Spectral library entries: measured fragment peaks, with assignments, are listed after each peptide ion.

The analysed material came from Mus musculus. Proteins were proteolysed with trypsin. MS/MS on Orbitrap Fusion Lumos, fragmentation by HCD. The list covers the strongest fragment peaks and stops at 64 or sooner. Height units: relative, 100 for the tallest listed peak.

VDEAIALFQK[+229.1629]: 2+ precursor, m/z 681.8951
120.0807:18 <immonium F>
136.0755:16
143.1178:5
157.1334:15 <AI-CO internal>
169.0970:7
173.0922:4 <EA-CO internal>
178.1986:17
178.2052:28
185.1283:17 <AI internal>
185.1646:5
187.0714:6
187.1076:15 <a2>
199.1079:4
201.0869:20 <EA internal>
215.1026:54 <b2>
230.1700:55 <tag ion>
245.0767:35 <DE internal>
256.0927:7
256.1653:10 <AIA internal>
263.6482:5
276.1344:4 <FQ internal>
283.1656:5
286.1397:8
298.1036:7 <DEA-H2O internal>
314.1715:7 <EAI internal>
316.1140:75 <DEA internal>
328.1878:4
330.2706:4
344.1453:47 <b3>
369.1767:6
376.2757:84 <y1>
385.2071:5 <EAIA internal>
387.1515:9
397.1714:7 <b4-H2O>
399.2242:4
411.1870:6
412.2083:4
415.1826:35 <b4>
429.1980:15 <DEAI internal>
441.1982:5
483.2448:6
486.2201:8
486.3235:6 <y2-H2O>
487.3080:13 <y2-NH3>
491.0017:5
500.2350:10
504.3345:71 <y2>
554.2806:5
635.6895:7
636.0251:5
636.3596:11
636.6935:10
651.4026:89 <y3>
651.4437:5
764.4868:47 <y4>
765.4896:58
773.3820:4
803.3868:10
835.5237:58 <y5>
836.5266:100
901.4387:5
948.6080:13 <y6>
949.6104:26
1020.6422:5
Estimated confidence: near certain, 99%

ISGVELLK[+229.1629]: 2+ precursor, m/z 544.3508
120.0808:12
136.0757:11
157.0971:5 <GV internal>
173.1284:6 <a2>
175.1189:11
178.2038:8
183.1127:6 <b2-H2O>
183.1491:5
187.1076:4
190.0531:17
197.1284:5
201.1234:8 <b2>
211.1442:4
215.1389:5 <EL-CO internal>
216.1341:4
229.1182:4 <VE internal>
230.1701:32 <tag ion>
235.1188:8
240.1342:23 <b3-H2O>
243.1340:5 <EL internal>
244.1291:6 <SGV internal>
258.1449:7 <b3>
283.6844:10
286.1398:5 <GVE internal>
297.6818:15
305.0802:5
326.1926:19
329.2184:9
361.7114:7
368.2294:6
373.1721:8 <SGVE internal>
376.2759:100 <y1>
385.2560:4
386.2596:5
400.2761:4
417.2461:3
426.2327:6
441.2346:3
456.2932:6
457.2972:27
458.2610:3
475.3443:9
477.3235:3
488.2831:8
489.3600:59 <y2>
497.2143:4
566.3619:3
570.3799:4
586.3765:7
594.3561:4
602.4440:42 <y3>
617.3251:6
683.4203:7
684.4227:12
688.3627:4
713.4760:10 <y4-H2O>
731.4865:49 <y4>
745.3837:13
783.4913:4
830.5558:4 <y5>
851.4579:3
887.5757:11 <y6>
898.5174:10
974.6072:10 <y7>
Estimated confidence: near certain, 99%